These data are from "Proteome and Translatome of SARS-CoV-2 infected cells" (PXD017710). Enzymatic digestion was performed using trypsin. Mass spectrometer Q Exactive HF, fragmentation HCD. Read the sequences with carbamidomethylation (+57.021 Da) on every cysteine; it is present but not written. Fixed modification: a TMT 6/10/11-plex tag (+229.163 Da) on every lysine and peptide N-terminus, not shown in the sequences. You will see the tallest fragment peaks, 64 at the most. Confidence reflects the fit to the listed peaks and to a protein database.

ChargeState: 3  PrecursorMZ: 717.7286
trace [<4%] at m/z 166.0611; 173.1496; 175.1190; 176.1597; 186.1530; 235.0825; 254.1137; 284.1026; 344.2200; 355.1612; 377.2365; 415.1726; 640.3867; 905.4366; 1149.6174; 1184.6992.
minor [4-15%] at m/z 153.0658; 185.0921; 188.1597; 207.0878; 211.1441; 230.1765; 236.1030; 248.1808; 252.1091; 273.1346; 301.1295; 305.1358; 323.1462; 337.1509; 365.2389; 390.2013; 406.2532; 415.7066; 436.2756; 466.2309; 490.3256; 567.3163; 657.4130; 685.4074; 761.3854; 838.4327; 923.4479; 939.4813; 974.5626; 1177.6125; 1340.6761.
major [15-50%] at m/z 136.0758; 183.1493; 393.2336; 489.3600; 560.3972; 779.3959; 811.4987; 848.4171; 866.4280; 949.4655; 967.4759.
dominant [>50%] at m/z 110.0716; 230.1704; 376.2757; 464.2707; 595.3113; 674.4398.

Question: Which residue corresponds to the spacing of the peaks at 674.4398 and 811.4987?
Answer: Here the gap is 137.0589, a match for histidine (H) with its residue mass of 137.0589.

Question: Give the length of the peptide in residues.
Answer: Its length is 15 residues.

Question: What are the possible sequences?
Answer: {"YAMPSSTPLYHNAIK": "99%"}

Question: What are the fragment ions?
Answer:
376.2757  y1 +K
489.3600  y2 +I
560.3972  y3 +A
674.4398  y4 +N
811.4987  y5 +H
406.2532  y5++
974.5626  y6 +Y
1184.6992  y8 +PL
393.2336  b1 +Y
464.2707  b2 +A
595.3113  b3 +M
779.3959  b5 +PS
866.4280  b6 +S
967.4759  b7 +T
1177.6125  b9 +PL
1340.6761  b10 +Y
657.4130  y4-NH3
761.3854  b5-H2O
848.4171  b6-H2O
949.4655  b7-H2O
365.2389  a1
436.2756  a2
567.3163  a3
838.4327  a6
939.4813  a7
1149.6174  a9
183.1493  int. PL-CO
185.0921  int. PS
211.1441  int. PL
252.1091  int. HN
273.1346  int. YH-CO
301.1295  int. YH
323.1462  int. HNA
415.1726  int. YHN
110.0716  imm. H
136.0758  imm. Y
230.1704  tag ion

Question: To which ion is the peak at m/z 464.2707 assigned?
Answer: The ion at m/z 464.2707 is b2, corresponding to the first 2 residues (YA), charge 1+.

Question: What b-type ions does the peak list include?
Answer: b1, b2, b3, b5, b6, b7, b9 and b10.

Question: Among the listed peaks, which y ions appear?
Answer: y1, y2, y3, y4, y5, y6 and y8.